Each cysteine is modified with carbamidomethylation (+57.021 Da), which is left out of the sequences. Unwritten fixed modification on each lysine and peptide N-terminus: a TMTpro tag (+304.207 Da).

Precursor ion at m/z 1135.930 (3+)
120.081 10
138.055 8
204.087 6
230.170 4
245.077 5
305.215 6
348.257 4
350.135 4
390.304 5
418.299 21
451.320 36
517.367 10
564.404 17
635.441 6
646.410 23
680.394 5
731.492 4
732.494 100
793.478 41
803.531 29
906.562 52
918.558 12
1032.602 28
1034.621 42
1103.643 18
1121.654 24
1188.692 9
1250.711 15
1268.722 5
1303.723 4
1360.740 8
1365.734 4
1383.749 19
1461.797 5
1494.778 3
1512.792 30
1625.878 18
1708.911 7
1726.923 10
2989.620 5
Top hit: IVEFLQSFDEITAM[+15.9949]TGDGVNDAPALK
ID confidence: confident
Elemental formula: C139[13C]14H243N31[15N]4O49S | Calculated mass: 3404.7671 Da | Share of listed intensity explained: 95% | Bond coverage: 23 of 25 | Neutral mass: 3404.768 Da | Residues whose order the peaks leave open: A13-M14, G18-V19
Interpreted peaks: 120.08 = immonium F, 245.08 = internal DE, 305.22 = cleaved tag, 350.14 = internal SFD, 390.30 = a1, 418.30 = b1, 451.32 = y1, 517.37 = b2, 564.40 = y2, 635.44 = y3, 646.41 = b3, 732.49 = y4, 793.48 = b4, 803.53 = y5, 906.56 = b5, 918.56 = y6, 1032.60 = y7, 1034.62 = b6, 1103.64 = b7-18, 1121.65 = b7, 1188.69 = y9, 1250.71 = b8-18, 1268.72 = b8, 1303.72 = y10, 1360.74 = y11, 1365.73 = b9-18, 1383.75 = b9, 1461.80 = y12, 1494.78 = b10-18, 1512.79 = b10, 1625.88 = b11, 1708.91 = b12-18, 1726.92 = b12

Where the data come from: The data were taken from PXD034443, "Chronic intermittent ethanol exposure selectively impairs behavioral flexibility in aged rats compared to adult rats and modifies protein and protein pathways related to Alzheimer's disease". Organism: Rattus norvegicus. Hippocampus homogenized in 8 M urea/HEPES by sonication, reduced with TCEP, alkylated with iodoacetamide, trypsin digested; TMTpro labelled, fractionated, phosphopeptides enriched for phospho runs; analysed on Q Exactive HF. Sample details: material: hippocampus; time: young adult (8 weeks old at start); tmt mix: ethanol gavage and water gavage rats; fraction: 8. Enzyme: trypsin. The measurements were made on Q Exactive HF.